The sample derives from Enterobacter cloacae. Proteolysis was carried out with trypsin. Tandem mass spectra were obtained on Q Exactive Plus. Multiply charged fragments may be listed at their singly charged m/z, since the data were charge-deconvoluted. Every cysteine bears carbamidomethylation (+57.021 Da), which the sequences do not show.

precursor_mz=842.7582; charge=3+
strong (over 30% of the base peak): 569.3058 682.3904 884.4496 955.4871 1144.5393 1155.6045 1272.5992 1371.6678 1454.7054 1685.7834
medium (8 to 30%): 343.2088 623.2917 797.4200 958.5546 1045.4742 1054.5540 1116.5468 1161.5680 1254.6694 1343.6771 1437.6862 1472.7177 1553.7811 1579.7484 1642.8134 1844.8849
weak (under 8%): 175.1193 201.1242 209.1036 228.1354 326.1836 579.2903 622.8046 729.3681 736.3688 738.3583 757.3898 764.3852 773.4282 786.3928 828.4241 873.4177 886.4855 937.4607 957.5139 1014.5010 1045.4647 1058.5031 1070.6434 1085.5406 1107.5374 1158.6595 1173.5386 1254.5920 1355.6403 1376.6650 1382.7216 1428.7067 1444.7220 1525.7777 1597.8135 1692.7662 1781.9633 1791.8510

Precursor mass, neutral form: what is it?
2525.253 Da, where the mass equals 3 times (m/z − 1.00728).

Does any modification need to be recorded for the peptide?
Nope.

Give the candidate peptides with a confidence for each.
{"VDDHGVLHGDVQVTVASDIPEPAR": "99%"}

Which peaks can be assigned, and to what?
175.1193: y1, 343.2088: y3, 569.3058: y5, 682.3904: y6, 797.4200: y7, 884.4496: y8, 955.4871: y9, 1054.5540: y10, 1155.6045: y11, 1254.6694: y12, 1382.7216: y13, 736.3688: b7, 873.4177: b8, 1045.4742: b10, 1144.5393: b11, 1272.5992: b12, 1371.6678: b13, 1472.7177: b14, 786.3928: b15^2, 1642.8134: b16, 1844.8849: b18, 326.1836: y3-NH3, 1254.5920: b12-H2O, 1454.7054: b14-H2O, 1553.7811: b15-H2O, 1116.5468: a11, 1343.6771: a13, 1444.7220: a14, 201.1242: int. VT, 228.1354: int. VQ

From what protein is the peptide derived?
Beta-galactosidase (lacZ, A0A7H8UJY5), residues 863 to 886.

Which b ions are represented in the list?
b7, b8, b10, b11, b12, b13, b14, b15, b16 and b18.